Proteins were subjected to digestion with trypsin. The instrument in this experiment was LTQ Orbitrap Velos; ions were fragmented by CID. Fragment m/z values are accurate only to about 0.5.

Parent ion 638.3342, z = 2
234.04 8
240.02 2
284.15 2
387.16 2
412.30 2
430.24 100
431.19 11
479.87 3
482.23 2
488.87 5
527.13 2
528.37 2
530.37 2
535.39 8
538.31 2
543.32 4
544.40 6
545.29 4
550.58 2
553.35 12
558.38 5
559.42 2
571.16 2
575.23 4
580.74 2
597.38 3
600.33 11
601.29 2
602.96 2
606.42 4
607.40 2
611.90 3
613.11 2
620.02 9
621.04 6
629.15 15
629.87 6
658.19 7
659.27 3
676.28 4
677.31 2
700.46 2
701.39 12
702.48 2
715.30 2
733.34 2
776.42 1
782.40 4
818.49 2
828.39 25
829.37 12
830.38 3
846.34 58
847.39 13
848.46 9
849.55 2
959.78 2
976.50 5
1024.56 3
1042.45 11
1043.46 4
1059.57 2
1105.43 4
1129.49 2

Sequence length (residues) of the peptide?
It contains 12 residues.

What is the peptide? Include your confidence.
AVEQM[Oxidation]TGIPVSK
Match confidence: 0.99

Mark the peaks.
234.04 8 y2
240.02 2 unassigned
284.15 2 unassigned
387.16 2 unassigned
412.30 2 y4-H2O
430.24 100 y4
431.19 11 y4 isotope
479.87 3 unassigned
482.23 2 unassigned
488.87 5 y9²⁺
527.13 2 unassigned
528.37 2 unassigned
530.37 2 unassigned
535.39 8 unassigned
538.31 2 unassigned
543.32 4 y5
544.40 6 unassigned
545.29 4 unassigned
550.58 2 unassigned
553.35 12 y10²⁺
558.38 5 unassigned
559.42 2 unassigned
571.16 2 unassigned
575.23 4 b5
580.74 2 unassigned
597.38 3 unassigned
600.33 11 y6
601.29 2 y6 isotope
602.96 2 unassigned
606.42 4 unassigned
607.40 2 unassigned
611.90 3 unassigned
613.11 2 unassigned
620.02 9 unassigned
621.04 6 unassigned
629.15 15 precursor-H2O²⁺
629.87 6 unassigned
658.19 7 b6-H2O
659.27 3 unassigned
676.28 4 b6
677.31 2 b6 isotope
700.46 2 unassigned
701.39 12 y7
702.48 2 y7 isotope
715.30 2 b7-H2O
733.34 2 unassigned
776.42 1 unassigned
782.40 4 unassigned
818.49 2 unassigned
828.39 25 b8-H2O
829.37 12 unassigned
830.38 3 unassigned
846.34 58 b8
847.39 13 b8 isotope
848.46 9 y8
849.55 2 y8 isotope
959.78 2 unassigned
976.50 5 y9
1024.56 3 b10-H2O
1042.45 11 b10
1043.46 4 b10 isotope
1059.57 2 unassigned
1105.43 4 y10
1129.49 2 b11